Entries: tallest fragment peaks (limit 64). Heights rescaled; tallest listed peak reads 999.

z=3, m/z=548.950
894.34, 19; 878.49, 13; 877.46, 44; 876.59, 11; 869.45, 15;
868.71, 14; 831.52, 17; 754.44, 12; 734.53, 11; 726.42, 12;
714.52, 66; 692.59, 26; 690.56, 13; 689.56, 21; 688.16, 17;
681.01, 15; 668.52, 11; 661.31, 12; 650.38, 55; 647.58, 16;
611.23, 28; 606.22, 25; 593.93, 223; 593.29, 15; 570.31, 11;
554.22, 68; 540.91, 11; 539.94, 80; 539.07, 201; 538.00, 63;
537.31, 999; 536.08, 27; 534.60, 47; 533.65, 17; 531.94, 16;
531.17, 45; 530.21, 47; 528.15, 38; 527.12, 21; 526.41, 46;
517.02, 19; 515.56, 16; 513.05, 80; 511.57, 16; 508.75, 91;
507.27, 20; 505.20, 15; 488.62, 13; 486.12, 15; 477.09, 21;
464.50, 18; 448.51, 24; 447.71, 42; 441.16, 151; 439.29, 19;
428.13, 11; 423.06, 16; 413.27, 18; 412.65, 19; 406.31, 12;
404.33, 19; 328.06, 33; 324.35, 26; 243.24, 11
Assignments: 324.35: y5 2+ | 508.75: y9 2+ | 537.31: y10 2+ +G | 593.93: y11 2+ +L | 650.38: y12 2+ +L | 328.06: b3-H2O | 441.16: b4-H2O | 554.22: b5-H2O | 611.23: b6-H2O | 526.41: b11-H2O 2+
Proposed peptide: ESELLGGQLAAYHTR
Probability: 99%
Cleavages seen: 5 of 14
Stretches of unproven order: E1-E3, G7-A10, A11-R15

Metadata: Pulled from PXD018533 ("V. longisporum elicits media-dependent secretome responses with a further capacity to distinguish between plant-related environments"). The sample was taken from Verticillium longisporum. Supernatant proteins precipitated with TCA/acetone, separated by 12% SDS-PAGE, lanes cut into ten slices, in-gel trypsin digestion; C18 PepMap nano-LC with LTQ Velos Pro MS/MS; Proteome Discoverer Sequest/Mascot search, spectral counting. Experimental condition: strain: Vl43; material: culture supernatant (exoproteome); medium: simulated xylem medium; time: 4 days in test medium after 4 days pre-culture. Proteins were proteolysed with trypsin. Instrument and fragmentation method: LTQ Orbitrap Velos, CID. Fragments were measured at unit resolution, so match them within 0.5 m/z.